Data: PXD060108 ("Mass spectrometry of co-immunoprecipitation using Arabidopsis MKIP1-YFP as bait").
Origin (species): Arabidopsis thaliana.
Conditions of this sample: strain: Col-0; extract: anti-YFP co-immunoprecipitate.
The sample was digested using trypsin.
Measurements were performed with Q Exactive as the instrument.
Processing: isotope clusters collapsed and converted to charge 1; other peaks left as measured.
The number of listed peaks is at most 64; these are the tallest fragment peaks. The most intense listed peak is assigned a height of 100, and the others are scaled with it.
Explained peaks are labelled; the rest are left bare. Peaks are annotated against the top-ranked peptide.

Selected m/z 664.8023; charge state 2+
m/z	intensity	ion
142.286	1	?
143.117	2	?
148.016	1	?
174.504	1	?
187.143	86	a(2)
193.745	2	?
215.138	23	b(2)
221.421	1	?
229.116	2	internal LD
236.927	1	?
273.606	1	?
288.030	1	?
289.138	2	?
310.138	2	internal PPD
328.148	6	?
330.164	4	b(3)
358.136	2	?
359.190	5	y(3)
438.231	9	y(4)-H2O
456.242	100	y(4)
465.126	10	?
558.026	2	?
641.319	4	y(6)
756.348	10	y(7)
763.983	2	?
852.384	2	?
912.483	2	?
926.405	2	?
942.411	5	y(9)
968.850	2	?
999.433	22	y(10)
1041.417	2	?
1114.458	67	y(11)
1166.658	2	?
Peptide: TLDGGEDGQPPDK
ID confidence: very strong
Mods: none; Calculated monoisotopic mass: 1327.5892 Da; Intensity explained: 88%; Backbone bonds with an ion: 7 of 12; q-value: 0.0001